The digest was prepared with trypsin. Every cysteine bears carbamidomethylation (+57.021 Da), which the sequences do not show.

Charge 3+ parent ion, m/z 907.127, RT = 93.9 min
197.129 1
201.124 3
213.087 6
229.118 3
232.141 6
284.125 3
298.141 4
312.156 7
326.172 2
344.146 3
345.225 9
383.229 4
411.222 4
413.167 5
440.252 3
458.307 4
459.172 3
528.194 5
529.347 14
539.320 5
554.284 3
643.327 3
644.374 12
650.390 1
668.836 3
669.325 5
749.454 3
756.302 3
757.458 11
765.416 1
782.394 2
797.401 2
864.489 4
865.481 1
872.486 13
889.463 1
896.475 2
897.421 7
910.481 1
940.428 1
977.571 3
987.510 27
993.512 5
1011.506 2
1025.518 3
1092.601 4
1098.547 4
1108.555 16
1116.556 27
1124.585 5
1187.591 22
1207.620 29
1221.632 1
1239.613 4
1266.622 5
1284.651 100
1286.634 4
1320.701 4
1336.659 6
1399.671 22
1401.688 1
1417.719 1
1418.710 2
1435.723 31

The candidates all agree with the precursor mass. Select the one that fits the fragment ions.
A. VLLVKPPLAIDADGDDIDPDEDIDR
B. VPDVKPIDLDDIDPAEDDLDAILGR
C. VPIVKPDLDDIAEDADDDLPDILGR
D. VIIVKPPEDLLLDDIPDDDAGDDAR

B, sequence VPDVKPIDLDDIDPAEDDLDAILGR. b and y ions with a match: 0 for A, 23 for B, 7 for C and 0 for D.

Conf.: 0.99
Identified fragments: 197.129 (b2) | 201.124 (int ID-CO) | 213.087 (int PD) | 229.118 (int ID) | 232.141 (y2) | 284.125 (int DPA) | 298.141 (int PAE) | 312.156 (b3) | 326.172 (int PID) | 344.146 (int DLD) | 345.225 (y3) | 383.229 (a4) | 411.222 (b4) | 413.167 (int DPAE) | 440.252 (int PDVK) | 458.307 (y4) | 459.172 (int DLDD) | 528.194 (int PAEDD) | 529.347 (y5) | 539.320 (b5) | 554.284 (int PIDLD) | 644.374 (y6) | 650.390 (int PDVKPI) | 749.454 (b7) | 757.458 (y7) | 864.489 (b8) | 872.486 (y8) | 977.571 (b9) | 987.510 (y9) | 1092.601 (b10) | 1098.547 (y10-H2O) | 1116.556 (y10) | 1187.591 (y11) | 1207.620 (b11) | 1284.651 (y12) | 1320.701 (b12) | 1399.671 (y13) | 1417.719 (b13-H2O) | 1418.710 (b13-NH3) | 1435.723 (b13)